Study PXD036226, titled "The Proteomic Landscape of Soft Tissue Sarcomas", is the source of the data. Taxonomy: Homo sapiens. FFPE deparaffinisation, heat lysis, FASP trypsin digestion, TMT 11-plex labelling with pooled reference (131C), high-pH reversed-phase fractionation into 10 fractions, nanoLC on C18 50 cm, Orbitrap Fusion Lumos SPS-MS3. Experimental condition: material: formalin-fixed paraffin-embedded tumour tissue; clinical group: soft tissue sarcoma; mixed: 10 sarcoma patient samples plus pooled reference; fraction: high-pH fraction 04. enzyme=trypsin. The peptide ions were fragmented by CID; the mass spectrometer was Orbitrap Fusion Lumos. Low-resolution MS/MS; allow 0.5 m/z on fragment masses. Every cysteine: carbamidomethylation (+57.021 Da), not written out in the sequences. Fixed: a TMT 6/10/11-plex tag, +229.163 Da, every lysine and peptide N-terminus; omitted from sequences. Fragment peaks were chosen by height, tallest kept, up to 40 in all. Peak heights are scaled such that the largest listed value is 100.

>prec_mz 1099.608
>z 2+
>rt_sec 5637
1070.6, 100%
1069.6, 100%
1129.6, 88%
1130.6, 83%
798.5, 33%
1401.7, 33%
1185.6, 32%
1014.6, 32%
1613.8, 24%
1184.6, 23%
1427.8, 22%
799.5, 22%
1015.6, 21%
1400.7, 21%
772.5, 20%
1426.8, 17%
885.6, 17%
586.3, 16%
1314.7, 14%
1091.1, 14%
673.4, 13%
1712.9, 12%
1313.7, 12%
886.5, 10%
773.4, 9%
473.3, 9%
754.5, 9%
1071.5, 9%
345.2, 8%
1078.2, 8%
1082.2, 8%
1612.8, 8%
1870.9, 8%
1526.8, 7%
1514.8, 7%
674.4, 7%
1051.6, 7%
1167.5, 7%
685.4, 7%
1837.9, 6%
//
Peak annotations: 345.2 [b1], 473.3 [b2], 586.3 [y6 or b3], 673.4 [b4], 674.4 [b4+i], 685.4 [y7], 754.5 [b5-H2O or y15-H2O(2+)], 772.5 [b5], 773.4 [b5+i], 798.5 [y8], 799.5 [y8+i], 885.6 [b6], 886.5 [b6+i], 1014.6 [b7], 1015.6 [b7+i], 1051.6 [y11-H2O], 1069.6 [y11], 1129.6 [b8], 1167.5 [y12-NH3], 1184.6 [y12], 1313.7 [y13], 1400.7 [b11], 1426.8 [y14], 1612.8 [y16 or b13]
Proposed peptide: DQLSVLEN(deam)GVDIVVGTPGR [very strong]
Mods: deamidation on N8
Elemental formula: C92[13C]4H161N24[15N]O33
Share of listed intensity explained: 57%
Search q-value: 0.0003